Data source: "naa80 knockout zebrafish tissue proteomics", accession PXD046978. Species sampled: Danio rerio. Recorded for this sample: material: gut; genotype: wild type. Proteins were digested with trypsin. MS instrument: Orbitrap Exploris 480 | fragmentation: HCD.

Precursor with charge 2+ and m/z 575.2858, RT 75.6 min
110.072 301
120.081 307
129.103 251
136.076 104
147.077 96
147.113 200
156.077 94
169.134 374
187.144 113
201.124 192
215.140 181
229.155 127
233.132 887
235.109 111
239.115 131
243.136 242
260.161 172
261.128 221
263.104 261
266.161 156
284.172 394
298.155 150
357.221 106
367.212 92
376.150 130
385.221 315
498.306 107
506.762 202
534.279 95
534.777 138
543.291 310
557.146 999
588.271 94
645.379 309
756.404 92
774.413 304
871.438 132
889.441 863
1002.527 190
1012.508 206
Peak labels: 110.072 is imm(H); 120.081 is imm(F); 129.103 is y1-H2O; 147.113 is y1; 187.144 is int(IT-CO); 215.140 is int(IT); 233.132 is a2; 239.115 is int(TH); 261.128 is b2; 266.161 is y2-H2O; 284.172 is y2; 367.212 is y3-H2O; 376.150 is b3; 385.221 is y3; 498.306 is y4; 588.271 is b5-CH4SO; 645.379 is y5; 756.404 is y6-H2O; 774.413 is y6; 871.438 is y7-H2O; 889.441 is y7; 1002.527 is y8
Proposed sequence: M[Oxidation]LDEFITHK
Posterior probability: 99%
Elemental formula: C51H80N12O16S
Explained intensity: 59%
Cleavages seen: 8 of 8
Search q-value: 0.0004
Protein: Alcohol dehydrogenase 8a (adh8a, Q6P0S5)
Neutral mass: 1148.557 Da
Order not fixed by the main ion series: none